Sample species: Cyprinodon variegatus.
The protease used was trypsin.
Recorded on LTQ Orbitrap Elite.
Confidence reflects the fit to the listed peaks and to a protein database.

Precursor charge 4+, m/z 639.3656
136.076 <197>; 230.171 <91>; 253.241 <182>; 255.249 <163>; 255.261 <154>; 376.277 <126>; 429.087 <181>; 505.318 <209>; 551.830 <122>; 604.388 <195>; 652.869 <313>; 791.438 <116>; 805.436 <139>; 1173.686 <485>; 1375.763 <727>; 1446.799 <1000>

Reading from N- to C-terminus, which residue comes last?
Lysine (K)

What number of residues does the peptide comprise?
17 residues.

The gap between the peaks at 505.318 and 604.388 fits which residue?
Gap 99.070: valine (V), residue mass 99.068.

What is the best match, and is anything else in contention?
[TMT6plex]-GLSK[TMT6plex]EEAMAAYVELVEK[TMT6plex]
Probability: 0.99

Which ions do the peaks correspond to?
y1 (376.277); y2 (505.318); y3 (604.388); b6^2 (551.830); b7 (1173.686); b8^2 (652.869); b9 (1375.763); b10 (1446.799); b11^2 (805.436); immonium Y (136.076); cleaved tag (230.171)

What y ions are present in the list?
y1, y2 and y3.

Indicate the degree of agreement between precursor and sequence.
The deviation from the calculated m/z of 639.3656 is 0.0 ppm.

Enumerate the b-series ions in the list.
b6, b7, b8, b9, b10 and b11.